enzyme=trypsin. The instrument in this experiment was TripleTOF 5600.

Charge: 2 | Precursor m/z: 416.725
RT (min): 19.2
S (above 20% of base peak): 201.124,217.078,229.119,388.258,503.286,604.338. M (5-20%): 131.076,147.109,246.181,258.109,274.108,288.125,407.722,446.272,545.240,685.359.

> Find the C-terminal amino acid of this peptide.
It is lysine (K).

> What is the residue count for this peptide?
Number of residues: 8.

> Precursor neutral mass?
By the relation M = (m/z − 1.00728) × 2, M is 831.435 Da.

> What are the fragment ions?
246.181 = y2 +VK; 388.258 = y4 +AA; 503.286 = y5 +D; 604.338 = y6 +T; 229.119 = b2 +DL; 201.124 = a2; 407.722 = precursor-H2O^2; 258.109 = internal DAA

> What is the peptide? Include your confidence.
DLTDAAVK [99%]

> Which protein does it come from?
ATP-dependent protease ATPase subunit HslU (hslU, P0A6H6, Escherichia coli), residues 102 to 109.

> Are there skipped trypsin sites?
None were missed.

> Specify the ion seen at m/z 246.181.
That's y2 at m/z 246.181, in other words the last 2 residues (VK), charge 1+.